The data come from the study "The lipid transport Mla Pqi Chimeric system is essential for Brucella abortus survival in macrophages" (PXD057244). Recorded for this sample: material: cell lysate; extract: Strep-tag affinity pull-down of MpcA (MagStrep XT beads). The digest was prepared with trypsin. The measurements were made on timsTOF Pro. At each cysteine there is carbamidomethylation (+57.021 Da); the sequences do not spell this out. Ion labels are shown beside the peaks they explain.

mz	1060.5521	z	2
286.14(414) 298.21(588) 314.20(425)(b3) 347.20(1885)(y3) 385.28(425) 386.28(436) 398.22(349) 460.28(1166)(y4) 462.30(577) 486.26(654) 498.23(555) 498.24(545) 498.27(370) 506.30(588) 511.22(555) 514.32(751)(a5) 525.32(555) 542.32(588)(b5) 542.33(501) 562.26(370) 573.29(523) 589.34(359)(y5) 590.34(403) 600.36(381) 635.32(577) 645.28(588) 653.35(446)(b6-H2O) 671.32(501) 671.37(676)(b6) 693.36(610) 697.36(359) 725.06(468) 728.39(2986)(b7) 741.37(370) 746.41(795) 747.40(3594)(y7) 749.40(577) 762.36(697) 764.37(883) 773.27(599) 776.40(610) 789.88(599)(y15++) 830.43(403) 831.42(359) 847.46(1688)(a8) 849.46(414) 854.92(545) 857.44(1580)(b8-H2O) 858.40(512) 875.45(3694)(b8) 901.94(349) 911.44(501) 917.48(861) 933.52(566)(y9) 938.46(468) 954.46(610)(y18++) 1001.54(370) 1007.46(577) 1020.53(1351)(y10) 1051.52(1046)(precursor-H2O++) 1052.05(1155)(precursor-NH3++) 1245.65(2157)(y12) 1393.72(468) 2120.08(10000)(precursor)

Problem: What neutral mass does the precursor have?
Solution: M = (m/z − 1.00728) × 2 = 2119.090 Da.

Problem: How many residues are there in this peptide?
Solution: 20 residues in total.

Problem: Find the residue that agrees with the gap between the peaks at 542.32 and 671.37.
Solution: A difference of 129.05 is observed; it matches glutamate (E), residue mass 129.04.

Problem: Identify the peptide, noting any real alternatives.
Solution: {"LVTVEEGFPQSSVGTEIATR": "99%"}

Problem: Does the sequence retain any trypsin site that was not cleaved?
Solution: There are none.